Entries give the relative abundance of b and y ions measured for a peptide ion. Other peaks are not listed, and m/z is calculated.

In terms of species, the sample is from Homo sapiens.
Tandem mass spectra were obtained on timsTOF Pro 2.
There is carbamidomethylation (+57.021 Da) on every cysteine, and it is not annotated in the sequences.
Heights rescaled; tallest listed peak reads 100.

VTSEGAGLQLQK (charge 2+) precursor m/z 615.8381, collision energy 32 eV
1131.600:27 y11
1084.563:12 b11
1030.553:63 y10
943.521:50 y9
814.478:100 y8
757.457:41 y7
686.420:56 y6
629.398:11 y5
602.278:17 b7
545.257:51 b6
516.314:42 y4
474.219:63 b5
388.255:69 y3
275.171:12 y2
201.123:48 b2

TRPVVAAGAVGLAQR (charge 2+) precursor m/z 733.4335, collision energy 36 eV
1208.711:91 y13
1111.658:35 y12
1092.652:38 b12
1012.590:17 y11
979.568:20 b11
913.521:71 y10
842.484:61 y9
714.426:64 y7
643.389:41 y6
553.346:100 b5
258.156:92 b2

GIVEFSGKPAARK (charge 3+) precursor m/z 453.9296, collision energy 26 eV
1090.600:4 y10
961.558:17 y9
814.489:39 y8
727.457:9 y7
670.436:12 y6
595.338:16 y11^2
546.292:38 b5
545.804:32 y10^2
542.341:100 y5
481.283:37 y9^2
445.288:22 y4
407.748:17 y8^2
374.251:12 y3
364.232:11 y7^2
335.722:22 y6^2
271.674:12 y5^2

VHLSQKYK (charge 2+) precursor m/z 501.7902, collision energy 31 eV
903.505:49 y7
766.446:100 y6
653.362:43 y5
438.271:73 y3
437.251:46 b4
350.219:70 b3
310.176:76 y2
237.135:54 b2

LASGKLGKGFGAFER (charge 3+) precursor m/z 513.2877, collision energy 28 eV
1081.579:22 y10
968.495:54 y9
783.378:24 y7
726.357:74 y6
712.886:72 y14^2
677.367:83 y13^2
579.289:46 y5
570.361:100 b6
457.277:24 b5

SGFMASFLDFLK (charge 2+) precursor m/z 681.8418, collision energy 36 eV
1071.554:33 y9
940.514:20 y8
869.477:83 y7
782.445:35 y6
635.376:100 y5
581.239:35 b6
522.292:33 y4
407.265:59 y3
292.129:45 b3

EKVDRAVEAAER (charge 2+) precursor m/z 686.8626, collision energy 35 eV
1243.675:13 y11
1198.606:13 b11
1115.580:13 y10
1069.564:39 b10
1016.512:13 y9
699.378:13 b6
674.347:100 y6
357.213:79 b3